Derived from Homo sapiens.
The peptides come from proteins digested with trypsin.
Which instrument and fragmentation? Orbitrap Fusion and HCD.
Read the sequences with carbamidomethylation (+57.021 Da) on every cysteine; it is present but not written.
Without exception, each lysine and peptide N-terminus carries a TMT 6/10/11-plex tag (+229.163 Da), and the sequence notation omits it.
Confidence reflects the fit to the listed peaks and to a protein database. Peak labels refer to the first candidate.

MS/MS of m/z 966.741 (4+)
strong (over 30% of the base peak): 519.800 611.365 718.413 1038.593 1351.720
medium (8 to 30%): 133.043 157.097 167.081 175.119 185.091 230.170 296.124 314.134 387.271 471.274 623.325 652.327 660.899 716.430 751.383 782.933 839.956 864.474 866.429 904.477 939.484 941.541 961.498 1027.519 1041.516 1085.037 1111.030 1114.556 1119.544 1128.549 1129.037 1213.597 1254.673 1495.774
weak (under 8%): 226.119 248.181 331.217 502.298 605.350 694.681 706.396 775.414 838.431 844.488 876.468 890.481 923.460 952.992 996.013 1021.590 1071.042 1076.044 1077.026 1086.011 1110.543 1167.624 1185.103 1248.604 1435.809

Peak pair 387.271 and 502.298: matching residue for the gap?
Gap 115.027: aspartate (D), residue mass 115.027.

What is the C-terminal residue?
Arginine (R)

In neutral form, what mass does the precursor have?
Evaluating 4 × (m/z − 1.00728) gives 3862.935 Da.

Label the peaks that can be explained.
175.119 y1 +R
387.271 y3 +LV
502.298 y4 +D
716.430 y6 +TL
844.488 y7 +Q
941.541 y8 +P
471.274 y8 2+
1038.593 y9 +P
519.800 y9 2+
1254.673 y11 +SE
1351.720 y12 +P
1495.774 y14 +GS
331.217 b1 +T
623.325 b3 +YE
751.383 b4 +Q
864.474 b5 +I
611.365 b6 2+ +K
660.899 b7 2+ +V
1435.809 b8 +D
718.413 b8 2+
782.933 b9 2+ +E
839.956 b10 2+ +N
904.477 b11 2+ +E
961.498 b12 2+ +N
1041.516 b13 2+ +C
1085.037 b14 2+ +S
1128.549 b15 2+ +S
1213.597 b17 2+ +LG
952.992 b12-NH3 2+
1119.544 b15-H2O 2+
1248.604 b18-NH3 2+
157.097 int SP-CO
167.081 int SP-H2O
185.091 int SP
226.119 int PQ
296.124 int PSE-H2O
314.134 int PSE
652.327 int PPQTLD
133.043 imm. C(cam)
230.170 intact tag

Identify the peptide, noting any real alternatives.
{"TYEQIKVDENENCSSLGSPSEPPQTLDLVR": "99%"}

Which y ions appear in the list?
y1, y3, y4, y6, y7, y8, y9, y11, y12 and y14.

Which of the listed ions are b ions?
b1, b3, b4, b5, b6, b7, b8, b9, b10, b11, b12, b13, b14, b15 and b17.

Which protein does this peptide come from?
Regulation of nuclear pre-mRNA domain-containing protein 1A (RPRD1A, Q96P16), residues 139 to 168.